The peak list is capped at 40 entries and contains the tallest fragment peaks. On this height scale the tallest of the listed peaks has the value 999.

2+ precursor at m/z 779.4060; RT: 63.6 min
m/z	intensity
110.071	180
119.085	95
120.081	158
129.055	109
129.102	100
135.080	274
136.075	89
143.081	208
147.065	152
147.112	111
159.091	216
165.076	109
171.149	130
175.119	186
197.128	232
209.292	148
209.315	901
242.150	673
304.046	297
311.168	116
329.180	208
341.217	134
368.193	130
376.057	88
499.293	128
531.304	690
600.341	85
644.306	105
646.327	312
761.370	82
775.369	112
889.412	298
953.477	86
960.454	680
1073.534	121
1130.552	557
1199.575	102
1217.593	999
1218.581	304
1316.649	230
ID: AAVVSGLANEN[Deamidated]GLWR
Estimated confidence: 0.99
Intensity explained: 58%
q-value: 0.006
Organism: Toxoplasma gondii
Order not fixed by the main ion series: G12-W14
Peaks accounted for:
1217.593  y11+
531.304  y4+
960.454  y8+
242.150  b3+
1130.552  y10+
646.327  y5+
889.412  y7+
1316.649  y12+
159.091  W immonium
143.081  b2+
329.180  int. SGLA
175.119  y1+
341.217  b4+
1073.534  y9+
775.369  y6+
1199.575  y11-H2O+

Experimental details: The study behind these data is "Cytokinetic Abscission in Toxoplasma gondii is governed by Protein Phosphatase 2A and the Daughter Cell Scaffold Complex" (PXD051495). Organism: Toxoplasma gondii. Cleavage enzyme: trypsin. Instrument = Q Exactive HF.